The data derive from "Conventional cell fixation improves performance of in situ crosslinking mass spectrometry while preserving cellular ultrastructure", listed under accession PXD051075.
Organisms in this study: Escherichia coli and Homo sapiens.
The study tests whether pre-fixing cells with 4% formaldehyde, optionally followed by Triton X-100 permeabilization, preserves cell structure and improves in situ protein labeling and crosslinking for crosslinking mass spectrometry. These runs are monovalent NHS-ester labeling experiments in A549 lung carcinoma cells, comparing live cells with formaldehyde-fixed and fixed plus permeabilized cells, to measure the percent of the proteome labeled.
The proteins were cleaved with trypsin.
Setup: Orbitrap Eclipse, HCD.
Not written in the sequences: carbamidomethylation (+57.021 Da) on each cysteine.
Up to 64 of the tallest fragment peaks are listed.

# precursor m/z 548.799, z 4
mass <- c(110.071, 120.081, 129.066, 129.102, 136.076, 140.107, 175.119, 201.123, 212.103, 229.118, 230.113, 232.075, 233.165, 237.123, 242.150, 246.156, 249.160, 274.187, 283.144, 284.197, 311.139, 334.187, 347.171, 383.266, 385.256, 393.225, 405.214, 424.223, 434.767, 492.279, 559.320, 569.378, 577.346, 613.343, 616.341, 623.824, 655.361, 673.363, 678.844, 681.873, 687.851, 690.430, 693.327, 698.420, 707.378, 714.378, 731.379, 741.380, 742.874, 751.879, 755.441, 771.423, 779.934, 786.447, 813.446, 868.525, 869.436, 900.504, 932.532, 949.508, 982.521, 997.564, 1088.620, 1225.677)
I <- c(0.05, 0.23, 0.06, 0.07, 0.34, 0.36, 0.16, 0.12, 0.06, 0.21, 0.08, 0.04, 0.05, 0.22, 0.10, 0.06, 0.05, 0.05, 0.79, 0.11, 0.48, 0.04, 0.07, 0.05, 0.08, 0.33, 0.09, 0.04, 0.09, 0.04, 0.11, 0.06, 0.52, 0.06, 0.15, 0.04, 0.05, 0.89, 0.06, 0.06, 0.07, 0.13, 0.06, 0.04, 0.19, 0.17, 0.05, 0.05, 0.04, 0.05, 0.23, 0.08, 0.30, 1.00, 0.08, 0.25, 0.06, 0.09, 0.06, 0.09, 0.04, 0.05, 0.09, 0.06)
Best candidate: GATYGK(+56.03)PVHHGVNQLK(+56.03)FAR
Conf.: 0.85
Formula: C100H154N30O26; Calculated mass: 2191.1651 Da; Matched intensity: 43%; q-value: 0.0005; Taxon: Homo sapiens
Peak identities:
110.07  immonium H
120.08  immonium F
129.07  b2
136.08  immonium Y
175.12  y1
212.10  b3-H2O
230.11  b3
242.15  int. GK(+56.03)
246.16  y2
334.19  int. PVH
393.23  y3
405.21  int. YGK(+56.03)
577.35  y4
613.34  y10^2+
673.36  b18^3+
678.84  b13-H2O^2+
681.87  y11^2+
687.85  b13^2+
690.43  y5
731.38  b7
742.87  b14-H2O^2+
751.88  b14^2+
771.42  y13-NH3^2+
779.93  y13^2+
900.50  y15^2+
932.53  y7
1088.62  y9
1225.68  y10